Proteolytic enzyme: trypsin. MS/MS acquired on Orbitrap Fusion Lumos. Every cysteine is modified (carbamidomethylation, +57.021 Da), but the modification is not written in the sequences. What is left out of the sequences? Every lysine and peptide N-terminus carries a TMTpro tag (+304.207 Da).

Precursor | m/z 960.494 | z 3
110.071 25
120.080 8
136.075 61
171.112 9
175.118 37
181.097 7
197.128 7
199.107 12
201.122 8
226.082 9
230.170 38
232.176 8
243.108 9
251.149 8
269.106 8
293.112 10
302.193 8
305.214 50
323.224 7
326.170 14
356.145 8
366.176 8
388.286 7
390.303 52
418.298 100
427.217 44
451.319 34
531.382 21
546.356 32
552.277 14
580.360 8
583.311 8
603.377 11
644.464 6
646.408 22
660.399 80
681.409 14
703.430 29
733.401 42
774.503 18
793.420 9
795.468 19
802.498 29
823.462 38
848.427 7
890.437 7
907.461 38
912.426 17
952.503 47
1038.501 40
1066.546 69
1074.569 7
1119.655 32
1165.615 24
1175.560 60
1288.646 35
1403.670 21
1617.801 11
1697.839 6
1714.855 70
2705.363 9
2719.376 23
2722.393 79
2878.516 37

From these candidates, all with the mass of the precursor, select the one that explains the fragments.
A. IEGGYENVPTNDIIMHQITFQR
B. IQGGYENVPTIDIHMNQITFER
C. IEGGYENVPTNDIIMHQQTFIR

Choice B (IQGGYENVPTIDIHMNQITFER). Matches among the b and y ions: 3 for A, 19 for B and 3 for C.

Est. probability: 0.99
Peak labels:
175.118,y1
552.277,y4
793.420,y6
907.461,y7
1038.501,y8
1175.560,y9
1288.646,y10
1403.670,y11
1617.801,y13
1714.855,y14
418.298,b1
546.356,b2
603.377,b3
660.399,b4
823.462,b5
952.503,b6
1066.546,b7
1165.615,b8
2705.363,b21
890.437,y7-NH3
1697.839,y14-NH3
390.303,a1
795.468,a5
171.112,internal PT-CO
181.097,internal PT-H2O
197.128,internal VP
199.107,internal PT
243.108,internal NQ
251.149,internal IH
269.106,internal HM
293.112,internal YE
366.176,internal DIH
427.217,internal PTID
110.071,imm. H
120.080,imm. F
136.075,imm. Y
305.214,intact tag